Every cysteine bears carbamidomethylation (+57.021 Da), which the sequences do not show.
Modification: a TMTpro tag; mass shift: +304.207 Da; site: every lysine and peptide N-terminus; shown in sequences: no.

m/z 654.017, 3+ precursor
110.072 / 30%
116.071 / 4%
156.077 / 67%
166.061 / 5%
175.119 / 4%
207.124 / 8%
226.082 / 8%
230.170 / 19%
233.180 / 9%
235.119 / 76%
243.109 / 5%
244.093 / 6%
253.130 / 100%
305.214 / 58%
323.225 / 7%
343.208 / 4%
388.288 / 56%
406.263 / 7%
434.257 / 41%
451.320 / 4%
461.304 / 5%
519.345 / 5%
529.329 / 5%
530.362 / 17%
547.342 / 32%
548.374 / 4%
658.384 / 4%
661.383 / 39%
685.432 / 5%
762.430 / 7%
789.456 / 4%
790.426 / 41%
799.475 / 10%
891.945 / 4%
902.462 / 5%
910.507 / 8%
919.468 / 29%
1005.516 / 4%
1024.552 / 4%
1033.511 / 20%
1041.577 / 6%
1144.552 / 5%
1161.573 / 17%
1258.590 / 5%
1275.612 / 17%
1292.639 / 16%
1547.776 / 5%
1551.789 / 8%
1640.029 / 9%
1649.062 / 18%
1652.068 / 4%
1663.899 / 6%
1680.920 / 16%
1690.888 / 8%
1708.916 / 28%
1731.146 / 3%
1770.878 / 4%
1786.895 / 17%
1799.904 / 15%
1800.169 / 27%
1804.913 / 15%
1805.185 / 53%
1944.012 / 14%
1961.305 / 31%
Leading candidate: EINEENQNKPH (prob. 0.99)
Modifications: only the fixed ones
Calculated mass: 1959.0307 Da
Explained intensity: 61%
Backbone bonds with an ion: 10 of 10
Protein match: Protein ADP-ribosylarginine hydrolase-like protein 1 isoform X1 (ADPRHL1, A0A9F5MPV3)
Location: 236-246
Precursor neutral mass: 1959.029 Da
Specificity: one end was not made by the enzyme
Explained peaks:
156.077 y1
253.130 y2
685.432 y3
799.475 y4
1041.577 y6
434.257 b1
547.342 b2
661.383 b3
790.426 b4
919.468 b5
1033.511 b6
1161.573 b7
1275.612 b8
235.119 y2-H2O
910.507 y5-NH3
1024.552 y6-NH3
529.329 b2-H2O
1144.552 b7-NH3
1258.590 b8-NH3
1690.888 b9-NH3
406.263 a1
519.345 a2
762.430 a4
1005.516 a6
226.082 NE-H2O internal
243.109 NQ internal
244.093 NE internal
530.362 KP internal
789.456 NQNK internal
110.072 imm(H)
305.214 tag ion

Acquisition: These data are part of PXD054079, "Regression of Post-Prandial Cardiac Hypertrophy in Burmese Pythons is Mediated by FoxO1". This sample is of Python bivittatus origin. The digesting enzyme was trypsin. Mass spectrometer used: Q Exactive HF-X. Where isotope peaks gave a fragment's charge, it was converted to its singly charged m/z.